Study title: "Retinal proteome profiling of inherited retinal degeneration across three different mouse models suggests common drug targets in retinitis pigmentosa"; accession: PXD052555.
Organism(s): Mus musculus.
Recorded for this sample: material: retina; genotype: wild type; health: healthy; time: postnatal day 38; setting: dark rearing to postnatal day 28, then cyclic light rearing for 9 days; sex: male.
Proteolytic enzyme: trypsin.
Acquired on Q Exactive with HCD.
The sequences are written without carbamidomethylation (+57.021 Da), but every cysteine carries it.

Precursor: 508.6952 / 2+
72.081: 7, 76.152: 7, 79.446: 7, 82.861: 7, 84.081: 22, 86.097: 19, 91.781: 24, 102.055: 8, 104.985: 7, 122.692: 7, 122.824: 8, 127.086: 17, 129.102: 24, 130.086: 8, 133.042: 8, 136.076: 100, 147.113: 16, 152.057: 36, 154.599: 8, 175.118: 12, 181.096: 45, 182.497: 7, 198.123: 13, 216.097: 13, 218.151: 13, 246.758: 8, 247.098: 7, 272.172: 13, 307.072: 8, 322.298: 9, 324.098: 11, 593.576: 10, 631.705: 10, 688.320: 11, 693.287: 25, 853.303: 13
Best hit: YCADCEAK
Assignment confidence: almost certain
Elemental formula: C40H61N11O16S2
Mass error: +1.9 ppm
Intensity explained: 44%
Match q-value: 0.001
Residues the ladder does not order: A3-E6
Identified fragments:
| m/z | ion |
|---|---|
| 84.081 | K-NH3 immonium |
| 102.055 | E immonium |
| 129.102 | y1-H2O |
| 130.086 | y1-NH3 |
| 133.042 | C(cam) immonium |
| 136.076 | Y immonium |
| 147.113 | y1 |
| 218.151 | y2 |
| 324.098 | b2 |
| 693.287 | y6 |
| 853.303 | y7 |